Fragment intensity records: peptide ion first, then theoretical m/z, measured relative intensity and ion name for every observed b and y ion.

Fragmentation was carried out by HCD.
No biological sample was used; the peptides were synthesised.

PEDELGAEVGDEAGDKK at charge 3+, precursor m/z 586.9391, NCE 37
[147.113, 18] (y1),[227.103, 26] (b2),
[275.208, 62] (y2),[324.172, 2] (y6(2+)),
[342.130, 53] (b3),[381.685, 5] (y7(2+)),
[390.235, 5] (y3),[410.196, 10] (y8(2+)),
[447.256, 25] (y4),[459.730, 6] (y9(2+)),
[471.172, 55] (b4),[518.293, 36] (y5),
[524.251, 2] (y10(2+)),[584.256, 19] (b5),
[641.278, 27] (b6),[644.823, 2] (y13(2+)),
[647.336, 28] (y6),[712.315, 28] (b7),
[762.363, 21] (y7),[819.384, 100] (y8),
[841.357, 27] (b8),[918.453, 27] (y9),
[1047.495, 9] (y10),[1112.474, 2] (b11),
[1118.532, 2] (y11),[1175.554, 9] (y12)

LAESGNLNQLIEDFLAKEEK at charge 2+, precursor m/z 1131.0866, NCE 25
[147.113, 4] (y1),[185.128, 9] (b2),
[276.155, 27] (y2),[314.171, 10] (b3),
[401.203, 7] (b4),[405.198, 56] (y3),
[458.225, 7] (b5),[533.293, 57] (y4),
[572.267, 18] (b6),[604.330, 62] (y5),
[685.352, 29] (b7),[717.414, 26] (y6),
[799.394, 17] (b8),[845.457, 7] (y14(2+)),
[864.483, 81] (y7),[902.478, 16] (y15(2+)),
[927.453, 29] (b9),[930.989, 30] (y16(2+)),
[974.505, 95] (y17(2+)),[979.509, 38] (y8),
[993.513, 12] (b18(2+)),[1039.026, 73] (y18(2+)),
[1040.537, 35] (b10),[1058.034, 35] (b19(2+)),
[1074.545, 20] (y19(2+)),[1108.552, 100] (y9),
[1153.621, 26] (b11),[1221.636, 70] (y10),
[1282.664, 17] (b12),[1334.720, 40] (y11),
[1397.691, 37] (b13),[1462.779, 28] (y12),
[1544.759, 7] (b14),[1576.822, 53] (y13),
[1657.843, 8] (b15),[1689.906, 12] (y14),
[1728.880, 9] (b16),[1856.975, 10] (b17),
[1860.970, 7] (y16),[1948.002, 6] (y17),
[1986.018, 11] (b18)

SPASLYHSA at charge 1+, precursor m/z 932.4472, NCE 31
[314.146, 100] (y3),[343.161, 20] (b4),
[456.245, 22] (b5),[477.209, 32] (y4),
[619.309, 38] (b6),[756.367, 33] (b7)

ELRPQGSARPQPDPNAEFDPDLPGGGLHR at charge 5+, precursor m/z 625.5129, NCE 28
[175.119, 7] (y1),[241.645, 1] (y4(2+)),
[243.134, 1] (b2),[270.156, 2] (y5(2+)),
[298.667, 1] (y6(2+)),[312.178, 4] (y2),
[340.186, 35] (y10(3+)),[341.188, 1] (b6(2+)),
[347.193, 99] (y7(2+)),[378.528, 5] (y11(3+)),
[399.235, 2] (b3),[403.735, 17] (y8(2+)),
[425.262, 1] (y3),[427.551, 2] (y12(3+)),
[461.249, 3] (y9(2+)),[478.248, 3] (b13(3+)),
[482.283, 3] (y4),[498.273, 5] (b9(2+)),
[509.775, 97] (y10(2+)),[510.599, 4] (b14(3+)),
[539.305, 7] (y5),[546.799, 1] (b10(2+)),
[548.613, 4] (b15(3+)),[564.609, 6] (y16(3+)),
[567.289, 19] (y11(2+)),[572.292, 17] (b16(3+)),
[596.326, 21] (y6),[610.828, 18] (b11(2+)),
[615.306, 1] (b17(3+)),[640.823, 18] (y12(2+)),
[659.355, 1] (b12(2+)),[681.368, 1] (b6),
[693.379, 100] (y7),[705.344, 7] (y13(2+)),
[716.868, 97] (b13(2+)),[740.863, 6] (y14(2+)),
[762.373, 1] (y21(3+)),[765.395, 5] (b14(2+)),
[797.884, 2] (y15(2+)),[806.463, 6] (y8),
[822.416, 33] (b15(2+)),[846.410, 4] (y16(2+)),
[857.935, 23] (b16(2+)),[921.490, 3] (y9),
[922.456, 22] (b17(2+)),[995.990, 2] (b18(2+)),
[1018.543, 9] (y10),[1053.504, 9] (b19(2+)),
[1133.570, 2] (y11),[1143.057, 1] (y21(2+)),
[1159.543, 3] (b21(2+)),[1280.638, 1] (y12)